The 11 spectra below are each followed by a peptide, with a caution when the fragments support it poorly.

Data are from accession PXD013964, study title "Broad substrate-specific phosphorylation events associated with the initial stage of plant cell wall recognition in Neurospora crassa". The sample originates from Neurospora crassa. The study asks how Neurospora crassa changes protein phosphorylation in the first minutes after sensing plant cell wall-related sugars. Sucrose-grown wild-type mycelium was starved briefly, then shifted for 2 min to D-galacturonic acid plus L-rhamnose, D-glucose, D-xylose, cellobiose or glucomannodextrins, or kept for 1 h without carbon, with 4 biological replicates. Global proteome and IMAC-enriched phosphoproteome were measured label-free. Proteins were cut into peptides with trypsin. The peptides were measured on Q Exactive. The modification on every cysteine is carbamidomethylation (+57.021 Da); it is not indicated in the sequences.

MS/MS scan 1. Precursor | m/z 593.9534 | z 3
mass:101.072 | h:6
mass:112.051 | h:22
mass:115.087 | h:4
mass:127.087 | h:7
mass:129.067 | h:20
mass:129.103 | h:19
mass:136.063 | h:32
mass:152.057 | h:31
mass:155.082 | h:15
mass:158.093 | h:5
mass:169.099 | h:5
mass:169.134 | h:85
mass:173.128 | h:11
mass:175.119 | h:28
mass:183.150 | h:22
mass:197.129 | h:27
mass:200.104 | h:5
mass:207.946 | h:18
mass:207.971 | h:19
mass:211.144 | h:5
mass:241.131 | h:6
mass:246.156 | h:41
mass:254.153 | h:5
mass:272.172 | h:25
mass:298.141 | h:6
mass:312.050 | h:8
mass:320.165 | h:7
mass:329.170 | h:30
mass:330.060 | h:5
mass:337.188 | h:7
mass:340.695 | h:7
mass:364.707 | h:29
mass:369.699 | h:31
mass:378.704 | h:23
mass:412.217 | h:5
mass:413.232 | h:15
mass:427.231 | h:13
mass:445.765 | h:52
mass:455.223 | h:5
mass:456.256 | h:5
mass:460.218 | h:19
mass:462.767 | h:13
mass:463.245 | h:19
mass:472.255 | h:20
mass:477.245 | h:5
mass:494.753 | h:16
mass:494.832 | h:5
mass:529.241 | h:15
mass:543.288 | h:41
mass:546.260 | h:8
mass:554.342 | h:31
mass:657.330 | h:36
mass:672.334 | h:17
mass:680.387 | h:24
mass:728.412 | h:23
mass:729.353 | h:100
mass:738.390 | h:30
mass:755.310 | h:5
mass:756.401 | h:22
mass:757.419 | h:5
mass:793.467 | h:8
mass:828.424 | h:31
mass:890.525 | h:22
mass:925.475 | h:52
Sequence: GQHNMNNRREPPSSR - moderate, 75% / another sequence or form - very low, 25%
Peaks accounted for: y1 = 175.119, y5 = 543.288, y6 = 672.334, y7 = 828.424, y12++ = 729.353, a2 = 158.093, imm(Q) = 101.072

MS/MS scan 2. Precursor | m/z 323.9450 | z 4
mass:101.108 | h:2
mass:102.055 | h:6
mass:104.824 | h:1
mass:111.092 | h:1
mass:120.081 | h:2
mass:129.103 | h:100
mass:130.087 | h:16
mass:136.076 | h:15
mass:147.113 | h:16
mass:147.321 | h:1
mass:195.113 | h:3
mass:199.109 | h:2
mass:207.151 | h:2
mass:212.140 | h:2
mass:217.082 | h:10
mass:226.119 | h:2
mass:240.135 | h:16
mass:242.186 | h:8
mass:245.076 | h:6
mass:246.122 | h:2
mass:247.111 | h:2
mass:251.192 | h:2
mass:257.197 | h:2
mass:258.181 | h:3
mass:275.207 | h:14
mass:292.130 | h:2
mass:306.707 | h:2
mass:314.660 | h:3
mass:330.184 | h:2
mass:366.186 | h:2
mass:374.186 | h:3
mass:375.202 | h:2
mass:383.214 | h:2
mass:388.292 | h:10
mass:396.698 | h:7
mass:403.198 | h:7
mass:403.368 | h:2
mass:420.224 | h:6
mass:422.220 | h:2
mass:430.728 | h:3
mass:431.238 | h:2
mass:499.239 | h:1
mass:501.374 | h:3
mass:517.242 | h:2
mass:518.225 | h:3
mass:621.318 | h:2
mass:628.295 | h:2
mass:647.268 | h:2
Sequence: no reliable match

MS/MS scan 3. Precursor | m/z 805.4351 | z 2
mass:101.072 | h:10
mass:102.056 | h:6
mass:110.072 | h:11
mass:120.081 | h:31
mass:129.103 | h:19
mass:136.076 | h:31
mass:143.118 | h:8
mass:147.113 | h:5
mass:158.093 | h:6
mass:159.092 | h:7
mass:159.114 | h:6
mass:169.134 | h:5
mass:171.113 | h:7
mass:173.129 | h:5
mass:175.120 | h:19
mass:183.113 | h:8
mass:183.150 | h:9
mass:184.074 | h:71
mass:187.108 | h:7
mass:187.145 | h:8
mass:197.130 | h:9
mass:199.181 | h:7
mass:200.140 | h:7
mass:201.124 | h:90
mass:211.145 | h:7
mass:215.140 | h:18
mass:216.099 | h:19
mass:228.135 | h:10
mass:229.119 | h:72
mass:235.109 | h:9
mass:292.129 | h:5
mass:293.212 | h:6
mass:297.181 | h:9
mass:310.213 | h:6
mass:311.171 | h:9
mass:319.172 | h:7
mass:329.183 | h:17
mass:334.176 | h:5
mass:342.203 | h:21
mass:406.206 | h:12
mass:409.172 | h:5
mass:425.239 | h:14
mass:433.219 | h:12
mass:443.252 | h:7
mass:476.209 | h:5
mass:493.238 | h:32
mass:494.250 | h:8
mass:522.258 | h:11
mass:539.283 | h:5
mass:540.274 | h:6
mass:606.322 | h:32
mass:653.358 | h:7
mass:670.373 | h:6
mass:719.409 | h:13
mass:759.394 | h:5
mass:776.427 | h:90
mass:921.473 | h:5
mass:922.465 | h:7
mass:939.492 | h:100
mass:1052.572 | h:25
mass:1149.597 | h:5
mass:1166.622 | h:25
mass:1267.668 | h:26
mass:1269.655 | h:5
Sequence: DLLTNLYGLLSSGSR with an M+1 precursor - high, 90%
Monoisotopic mass: 1607.8519 Da
Peaks accounted for: y1 = 175.120, y3 = 319.172, y4 = 406.206, y5 = 493.238, y6 = 606.322, y7 = 719.409, y8 = 776.427, y9 = 939.492, y10 = 1052.572, y11 = 1166.622, y12 = 1267.668, b2 = 229.119, b3 = 342.203, b4 = 443.252, b6 = 670.373, y1-NH3 = 158.093, y5-NH3 = 476.209, y8-NH3 = 759.394, y9-H2O = 921.473, y9-NH3 = 922.465, y11-NH3 = 1149.597, b4-H2O = 425.239, b5-H2O = 539.283, b5-NH3 = 540.274, b6-NH3 = 653.358, a2 = 201.124, internal GL-CO = 143.118, internal GL = 171.113, internal LT-CO = 187.145, internal LT-H2O = 197.130, internal NL-CO = 200.140, internal LT = 215.140, internal TN = 216.099, internal NL = 228.135, internal LTN-H2O = 311.171, internal LTN = 329.183, internal LYG = 334.176, imm(Y) = 136.076

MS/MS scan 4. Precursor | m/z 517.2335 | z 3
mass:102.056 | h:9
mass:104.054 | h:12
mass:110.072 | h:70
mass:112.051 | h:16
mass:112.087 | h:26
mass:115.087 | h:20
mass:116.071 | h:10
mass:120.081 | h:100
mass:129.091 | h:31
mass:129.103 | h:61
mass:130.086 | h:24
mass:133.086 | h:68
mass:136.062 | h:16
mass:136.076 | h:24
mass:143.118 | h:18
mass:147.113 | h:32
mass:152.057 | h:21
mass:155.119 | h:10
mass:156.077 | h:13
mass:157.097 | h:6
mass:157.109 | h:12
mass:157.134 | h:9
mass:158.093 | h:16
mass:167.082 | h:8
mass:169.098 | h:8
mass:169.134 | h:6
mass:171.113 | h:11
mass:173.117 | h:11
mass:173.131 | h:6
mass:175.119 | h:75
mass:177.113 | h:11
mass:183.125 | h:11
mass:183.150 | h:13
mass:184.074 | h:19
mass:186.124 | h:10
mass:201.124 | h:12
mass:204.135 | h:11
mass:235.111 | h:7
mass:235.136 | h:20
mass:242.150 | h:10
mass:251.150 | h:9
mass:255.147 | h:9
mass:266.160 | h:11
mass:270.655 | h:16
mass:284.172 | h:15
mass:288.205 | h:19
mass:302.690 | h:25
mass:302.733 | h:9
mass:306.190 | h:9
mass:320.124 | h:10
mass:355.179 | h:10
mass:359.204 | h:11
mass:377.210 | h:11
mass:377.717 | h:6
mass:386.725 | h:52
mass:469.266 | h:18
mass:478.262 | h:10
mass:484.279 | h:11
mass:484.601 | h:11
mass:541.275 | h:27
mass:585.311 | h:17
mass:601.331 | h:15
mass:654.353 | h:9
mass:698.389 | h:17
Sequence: no reliable match

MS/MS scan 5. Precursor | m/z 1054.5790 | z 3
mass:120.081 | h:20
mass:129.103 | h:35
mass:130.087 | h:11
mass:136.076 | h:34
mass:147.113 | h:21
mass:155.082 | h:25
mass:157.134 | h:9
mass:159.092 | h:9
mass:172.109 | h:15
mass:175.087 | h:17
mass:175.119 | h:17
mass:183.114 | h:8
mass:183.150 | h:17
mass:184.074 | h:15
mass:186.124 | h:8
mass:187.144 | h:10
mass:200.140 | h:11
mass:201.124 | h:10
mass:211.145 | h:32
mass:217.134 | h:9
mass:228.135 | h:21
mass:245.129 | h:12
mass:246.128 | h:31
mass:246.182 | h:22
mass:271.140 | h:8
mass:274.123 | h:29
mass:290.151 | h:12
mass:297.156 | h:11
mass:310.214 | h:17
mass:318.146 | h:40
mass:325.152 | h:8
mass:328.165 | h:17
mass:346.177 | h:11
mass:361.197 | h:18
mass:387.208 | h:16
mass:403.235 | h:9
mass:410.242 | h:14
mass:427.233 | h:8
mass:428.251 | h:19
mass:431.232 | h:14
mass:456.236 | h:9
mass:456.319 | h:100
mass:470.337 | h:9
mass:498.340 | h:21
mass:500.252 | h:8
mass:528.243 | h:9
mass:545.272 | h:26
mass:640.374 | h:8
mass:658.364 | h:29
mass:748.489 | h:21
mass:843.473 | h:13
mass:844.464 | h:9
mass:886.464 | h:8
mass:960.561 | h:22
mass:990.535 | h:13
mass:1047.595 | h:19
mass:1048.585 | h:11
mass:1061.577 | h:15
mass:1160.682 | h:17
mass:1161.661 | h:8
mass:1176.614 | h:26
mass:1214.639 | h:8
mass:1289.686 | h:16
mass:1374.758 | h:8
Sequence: no confident match

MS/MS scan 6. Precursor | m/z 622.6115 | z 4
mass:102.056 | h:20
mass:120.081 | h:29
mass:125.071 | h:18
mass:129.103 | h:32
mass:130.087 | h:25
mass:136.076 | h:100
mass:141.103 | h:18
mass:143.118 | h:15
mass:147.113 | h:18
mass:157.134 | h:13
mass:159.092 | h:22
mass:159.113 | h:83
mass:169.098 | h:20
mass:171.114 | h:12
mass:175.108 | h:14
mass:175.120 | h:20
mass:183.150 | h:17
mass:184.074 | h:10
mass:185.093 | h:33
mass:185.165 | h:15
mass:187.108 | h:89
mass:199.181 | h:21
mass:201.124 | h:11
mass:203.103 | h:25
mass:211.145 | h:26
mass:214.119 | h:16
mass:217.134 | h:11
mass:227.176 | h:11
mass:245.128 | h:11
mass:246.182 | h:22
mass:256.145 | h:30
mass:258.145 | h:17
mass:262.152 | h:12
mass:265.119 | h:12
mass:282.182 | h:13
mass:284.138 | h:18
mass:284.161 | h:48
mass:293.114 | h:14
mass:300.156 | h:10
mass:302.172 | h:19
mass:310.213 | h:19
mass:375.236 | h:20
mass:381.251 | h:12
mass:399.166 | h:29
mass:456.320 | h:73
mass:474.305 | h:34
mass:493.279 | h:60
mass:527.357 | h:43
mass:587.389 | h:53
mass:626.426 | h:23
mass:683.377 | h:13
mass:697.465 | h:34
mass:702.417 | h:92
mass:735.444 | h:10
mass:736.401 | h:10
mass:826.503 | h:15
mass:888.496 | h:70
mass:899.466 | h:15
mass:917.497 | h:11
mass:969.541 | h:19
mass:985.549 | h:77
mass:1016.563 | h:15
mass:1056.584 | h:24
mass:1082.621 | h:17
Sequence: no reliable match

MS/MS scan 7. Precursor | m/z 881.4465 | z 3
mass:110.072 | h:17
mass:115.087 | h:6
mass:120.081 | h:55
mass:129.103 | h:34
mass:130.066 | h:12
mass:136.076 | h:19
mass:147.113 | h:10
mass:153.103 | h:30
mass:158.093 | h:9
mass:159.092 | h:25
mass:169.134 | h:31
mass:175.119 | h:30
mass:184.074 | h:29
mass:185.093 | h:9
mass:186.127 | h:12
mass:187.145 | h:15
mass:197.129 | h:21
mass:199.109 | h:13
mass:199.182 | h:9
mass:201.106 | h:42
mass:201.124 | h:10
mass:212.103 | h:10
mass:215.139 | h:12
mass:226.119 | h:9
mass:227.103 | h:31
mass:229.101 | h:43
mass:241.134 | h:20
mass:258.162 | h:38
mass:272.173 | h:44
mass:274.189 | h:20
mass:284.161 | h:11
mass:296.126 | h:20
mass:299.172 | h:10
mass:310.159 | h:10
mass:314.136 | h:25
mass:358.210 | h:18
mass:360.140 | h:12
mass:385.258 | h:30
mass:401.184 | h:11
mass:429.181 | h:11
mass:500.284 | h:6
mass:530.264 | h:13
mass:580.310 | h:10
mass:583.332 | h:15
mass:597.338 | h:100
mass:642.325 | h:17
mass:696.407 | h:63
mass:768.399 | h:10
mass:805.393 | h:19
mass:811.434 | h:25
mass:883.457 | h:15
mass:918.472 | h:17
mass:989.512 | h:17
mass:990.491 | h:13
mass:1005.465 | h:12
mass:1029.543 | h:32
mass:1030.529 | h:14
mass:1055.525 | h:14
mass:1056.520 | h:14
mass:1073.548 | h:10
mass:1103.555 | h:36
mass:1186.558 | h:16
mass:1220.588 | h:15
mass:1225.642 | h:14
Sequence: LLYHDYLANPESPVFADVPPEVR with an M+1 precursor - high, 90%
Monoisotopic mass: 2640.3224 Da
Peaks accounted for: y1 = 175.119, y2 = 274.189, y4 = 500.284, y5 = 597.338, y5++ = 299.172, y6 = 696.407, y7 = 811.434, y9 = 1029.543, b5 = 642.325, b6 = 805.393, b7 = 918.472, b8 = 989.512, b9 = 1103.555, y1-NH3 = 158.093, y5-NH3 = 580.310, a2 = 199.182, internal SPV = 284.161, internal PES-H2O = 296.126, internal PES = 314.136, internal PVFAD = 530.264, imm(H) = 110.072, imm(F) = 120.081, imm(Y) = 136.076

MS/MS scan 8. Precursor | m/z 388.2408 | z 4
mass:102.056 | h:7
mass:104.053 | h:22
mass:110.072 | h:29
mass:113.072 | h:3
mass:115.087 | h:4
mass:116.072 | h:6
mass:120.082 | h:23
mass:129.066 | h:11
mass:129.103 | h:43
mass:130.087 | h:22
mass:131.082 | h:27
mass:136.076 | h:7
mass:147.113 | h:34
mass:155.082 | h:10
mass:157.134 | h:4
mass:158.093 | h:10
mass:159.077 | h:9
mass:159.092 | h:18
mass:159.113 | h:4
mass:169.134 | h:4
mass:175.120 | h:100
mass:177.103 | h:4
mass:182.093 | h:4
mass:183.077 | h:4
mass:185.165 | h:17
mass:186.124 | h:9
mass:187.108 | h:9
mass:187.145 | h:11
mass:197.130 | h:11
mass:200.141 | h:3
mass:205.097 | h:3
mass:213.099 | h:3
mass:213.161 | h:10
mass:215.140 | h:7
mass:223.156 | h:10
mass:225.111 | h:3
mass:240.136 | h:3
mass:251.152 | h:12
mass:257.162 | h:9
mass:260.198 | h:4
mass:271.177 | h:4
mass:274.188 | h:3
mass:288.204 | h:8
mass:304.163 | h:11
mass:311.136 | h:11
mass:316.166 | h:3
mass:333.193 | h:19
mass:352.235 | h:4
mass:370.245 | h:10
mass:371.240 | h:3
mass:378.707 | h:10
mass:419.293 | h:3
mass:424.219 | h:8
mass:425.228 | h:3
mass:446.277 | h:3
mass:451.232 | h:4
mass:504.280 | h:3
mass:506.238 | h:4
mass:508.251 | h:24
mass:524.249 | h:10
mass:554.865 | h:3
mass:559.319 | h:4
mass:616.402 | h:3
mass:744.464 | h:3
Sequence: not identified

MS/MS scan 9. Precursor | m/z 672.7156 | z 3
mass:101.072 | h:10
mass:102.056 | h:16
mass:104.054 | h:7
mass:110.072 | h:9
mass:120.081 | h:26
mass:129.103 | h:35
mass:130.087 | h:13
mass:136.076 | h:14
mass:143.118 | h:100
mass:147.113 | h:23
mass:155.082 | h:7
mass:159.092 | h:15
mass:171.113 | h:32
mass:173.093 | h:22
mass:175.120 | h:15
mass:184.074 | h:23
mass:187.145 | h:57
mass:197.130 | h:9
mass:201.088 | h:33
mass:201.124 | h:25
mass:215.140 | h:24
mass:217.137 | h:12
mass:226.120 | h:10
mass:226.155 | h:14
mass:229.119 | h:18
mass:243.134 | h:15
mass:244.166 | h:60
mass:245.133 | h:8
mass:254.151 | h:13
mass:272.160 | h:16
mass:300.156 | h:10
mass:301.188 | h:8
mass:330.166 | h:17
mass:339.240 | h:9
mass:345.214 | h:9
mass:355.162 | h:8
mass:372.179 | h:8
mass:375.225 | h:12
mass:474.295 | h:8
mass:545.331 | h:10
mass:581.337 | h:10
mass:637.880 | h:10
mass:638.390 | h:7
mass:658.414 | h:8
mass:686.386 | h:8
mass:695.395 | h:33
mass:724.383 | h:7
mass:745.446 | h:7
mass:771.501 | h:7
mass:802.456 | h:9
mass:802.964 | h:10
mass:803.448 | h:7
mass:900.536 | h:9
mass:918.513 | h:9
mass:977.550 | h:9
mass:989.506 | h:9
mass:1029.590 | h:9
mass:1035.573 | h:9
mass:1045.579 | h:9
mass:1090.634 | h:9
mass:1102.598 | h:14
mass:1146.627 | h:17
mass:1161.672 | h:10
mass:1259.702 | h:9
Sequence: unknown

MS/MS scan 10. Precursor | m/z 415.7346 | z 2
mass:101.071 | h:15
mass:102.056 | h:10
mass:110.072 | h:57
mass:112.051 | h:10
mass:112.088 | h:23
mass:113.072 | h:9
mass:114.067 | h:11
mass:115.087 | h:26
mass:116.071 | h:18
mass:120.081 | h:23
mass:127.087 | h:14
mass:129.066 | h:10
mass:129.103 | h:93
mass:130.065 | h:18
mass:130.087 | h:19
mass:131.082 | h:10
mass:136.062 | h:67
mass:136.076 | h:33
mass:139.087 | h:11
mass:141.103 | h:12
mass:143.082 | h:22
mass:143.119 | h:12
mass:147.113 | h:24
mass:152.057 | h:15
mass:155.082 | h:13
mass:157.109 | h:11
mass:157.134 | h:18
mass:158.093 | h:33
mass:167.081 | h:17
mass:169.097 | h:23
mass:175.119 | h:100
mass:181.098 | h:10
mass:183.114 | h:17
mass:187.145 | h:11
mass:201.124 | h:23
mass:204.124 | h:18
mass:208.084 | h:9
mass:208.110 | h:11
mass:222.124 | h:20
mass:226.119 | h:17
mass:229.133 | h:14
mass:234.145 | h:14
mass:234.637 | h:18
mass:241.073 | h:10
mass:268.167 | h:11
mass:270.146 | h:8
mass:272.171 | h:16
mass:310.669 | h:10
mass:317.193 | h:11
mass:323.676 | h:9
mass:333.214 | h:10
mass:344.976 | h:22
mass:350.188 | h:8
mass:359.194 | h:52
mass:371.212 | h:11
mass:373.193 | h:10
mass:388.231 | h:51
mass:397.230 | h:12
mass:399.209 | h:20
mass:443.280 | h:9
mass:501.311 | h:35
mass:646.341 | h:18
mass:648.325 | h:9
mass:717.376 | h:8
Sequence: unidentified

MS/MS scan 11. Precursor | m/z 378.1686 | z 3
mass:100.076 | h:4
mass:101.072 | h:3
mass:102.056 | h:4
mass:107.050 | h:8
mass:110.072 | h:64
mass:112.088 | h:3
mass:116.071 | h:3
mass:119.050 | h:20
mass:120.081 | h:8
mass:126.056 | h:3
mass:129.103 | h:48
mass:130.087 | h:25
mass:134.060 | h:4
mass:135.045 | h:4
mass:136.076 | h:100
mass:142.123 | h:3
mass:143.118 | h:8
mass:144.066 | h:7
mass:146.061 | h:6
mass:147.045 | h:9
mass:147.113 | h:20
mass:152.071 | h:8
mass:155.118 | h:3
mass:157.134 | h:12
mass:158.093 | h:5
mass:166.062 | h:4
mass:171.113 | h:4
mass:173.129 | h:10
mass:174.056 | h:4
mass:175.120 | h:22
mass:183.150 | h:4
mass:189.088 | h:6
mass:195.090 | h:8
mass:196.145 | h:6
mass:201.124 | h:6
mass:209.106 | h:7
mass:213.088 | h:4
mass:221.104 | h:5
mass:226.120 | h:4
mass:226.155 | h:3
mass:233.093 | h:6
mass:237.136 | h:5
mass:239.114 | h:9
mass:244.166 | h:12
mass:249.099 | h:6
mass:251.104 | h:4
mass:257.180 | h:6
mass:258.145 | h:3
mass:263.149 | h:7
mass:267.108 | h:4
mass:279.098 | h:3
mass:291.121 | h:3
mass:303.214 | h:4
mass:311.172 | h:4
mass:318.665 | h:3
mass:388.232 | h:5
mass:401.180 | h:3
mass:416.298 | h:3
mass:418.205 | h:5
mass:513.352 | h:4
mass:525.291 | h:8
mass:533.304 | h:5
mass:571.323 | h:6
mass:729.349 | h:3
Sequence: no peptide assigned